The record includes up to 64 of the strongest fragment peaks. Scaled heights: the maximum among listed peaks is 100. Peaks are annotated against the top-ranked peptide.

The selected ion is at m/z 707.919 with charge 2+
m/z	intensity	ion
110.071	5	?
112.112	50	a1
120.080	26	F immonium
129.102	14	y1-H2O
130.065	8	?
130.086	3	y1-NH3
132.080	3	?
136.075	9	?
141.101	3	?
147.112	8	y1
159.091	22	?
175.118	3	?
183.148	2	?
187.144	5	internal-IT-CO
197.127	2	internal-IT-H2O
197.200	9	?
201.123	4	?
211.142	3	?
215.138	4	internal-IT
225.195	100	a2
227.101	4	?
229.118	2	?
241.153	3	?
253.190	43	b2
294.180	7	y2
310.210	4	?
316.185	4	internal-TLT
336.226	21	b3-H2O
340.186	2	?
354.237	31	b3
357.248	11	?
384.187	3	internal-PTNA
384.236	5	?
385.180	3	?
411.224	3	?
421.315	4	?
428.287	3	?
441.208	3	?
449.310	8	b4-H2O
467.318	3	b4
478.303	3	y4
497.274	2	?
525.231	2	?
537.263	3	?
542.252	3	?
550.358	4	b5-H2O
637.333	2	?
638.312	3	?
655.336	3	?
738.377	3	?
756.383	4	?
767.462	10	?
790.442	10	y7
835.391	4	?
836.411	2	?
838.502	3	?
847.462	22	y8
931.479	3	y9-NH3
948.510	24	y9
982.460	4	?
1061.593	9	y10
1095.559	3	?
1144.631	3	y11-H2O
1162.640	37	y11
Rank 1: (+26)-IITLTGPTNAIFK
Confidence in the match: 65%
Next best: something unlisted (35%)
Observed mass: 1413.823 Da

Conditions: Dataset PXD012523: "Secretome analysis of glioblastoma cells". The sample comes from Homo sapiens. Experimental condition: strain: LN308 glioblastoma cell line; material: conditioned medium (secretome); medium: serum-free DMEM; extract: ethanol-precipitated proteins, tryptic digest. The peptides come from proteins digested with trypsin. Which instrument and fragmentation? Q Exactive and HCD.